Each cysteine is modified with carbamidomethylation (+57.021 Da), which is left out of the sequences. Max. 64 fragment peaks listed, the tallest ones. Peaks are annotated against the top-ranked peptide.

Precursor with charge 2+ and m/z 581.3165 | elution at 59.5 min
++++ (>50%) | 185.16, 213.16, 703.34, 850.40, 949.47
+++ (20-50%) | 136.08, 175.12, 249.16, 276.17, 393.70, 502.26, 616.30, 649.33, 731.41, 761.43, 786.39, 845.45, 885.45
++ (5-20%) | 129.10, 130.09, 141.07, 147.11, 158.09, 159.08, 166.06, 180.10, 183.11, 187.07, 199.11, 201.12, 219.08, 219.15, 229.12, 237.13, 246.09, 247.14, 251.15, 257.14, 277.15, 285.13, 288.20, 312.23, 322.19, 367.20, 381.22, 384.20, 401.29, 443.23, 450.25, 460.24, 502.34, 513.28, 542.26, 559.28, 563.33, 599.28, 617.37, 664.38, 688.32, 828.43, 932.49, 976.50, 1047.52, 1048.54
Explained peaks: 175.12 = y1, 559.28 = y5, 616.30 = y6, 703.34 = y7, 850.40 = y8, 949.47 = y9, 1048.54 = y10, 213.16 = b2, 312.23 = b3, 158.09 = y1-NH3, 542.26 = y5-NH3, 599.28 = y6-NH3, 185.16 = a2, 141.07 = internal GT-H2O, 159.08 = internal GT, 219.15 = internal VF-CO, 247.14 = internal VF
What it could be:
1) IVVFSGPGTER 0.99
Formula: C52H84N14O16
Error: -0.5 ppm
Backbone bonds with an ion: 7 of 10
Protein's organism: Cupriavidus metallidurans
Measured neutral mass: 1160.618 Da
Order taken from the database: P7-E10

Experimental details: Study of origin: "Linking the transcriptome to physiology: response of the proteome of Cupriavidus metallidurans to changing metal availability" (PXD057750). Species: Cupriavidus metallidurans CH34. Conditions of this sample: medium: Tris-buffered mineral salt medium with sodium gluconate. Proteins were cut into peptides with trypsin. Run on Orbitrap Exploris 480, fragmented with HCD.